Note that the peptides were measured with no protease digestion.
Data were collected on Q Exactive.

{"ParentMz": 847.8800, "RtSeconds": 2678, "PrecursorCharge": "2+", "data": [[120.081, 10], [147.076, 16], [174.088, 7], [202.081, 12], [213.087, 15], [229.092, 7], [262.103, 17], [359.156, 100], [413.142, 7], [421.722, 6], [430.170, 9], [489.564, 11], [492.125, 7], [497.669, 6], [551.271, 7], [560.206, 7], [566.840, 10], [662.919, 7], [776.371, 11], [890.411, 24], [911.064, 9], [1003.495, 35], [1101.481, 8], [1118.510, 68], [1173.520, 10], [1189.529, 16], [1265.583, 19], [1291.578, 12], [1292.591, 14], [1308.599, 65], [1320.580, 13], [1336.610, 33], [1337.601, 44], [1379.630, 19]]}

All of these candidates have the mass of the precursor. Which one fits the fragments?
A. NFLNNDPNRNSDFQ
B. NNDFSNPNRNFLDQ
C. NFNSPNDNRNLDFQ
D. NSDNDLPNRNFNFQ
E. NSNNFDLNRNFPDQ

E = NSNNFDLNRNFPDQ. In terms of matched b and y ions, the counts are 2 for A, 6 for B, 2 for C, 2 for D and 13 for E.

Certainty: 99%
Labelled peaks:
- y3, 359.16
- y9, 1118.51
- a11, 1308.60
- y8, 1003.50
- b11, 1336.61
- y7, 890.41
- y11, 1379.63
- y10, 1265.58
- y2, 262.10
- b10, 1189.53
- y1, 147.08
- int(PD), 213.09
- b2, 202.08
- y6, 776.37
- F immonium, 120.08
- b4, 430.17
- y9-NH3, 1101.48
- b5-NH3, 560.21
- b4-NH3, 413.14
- int(NN), 229.09
- a2, 174.09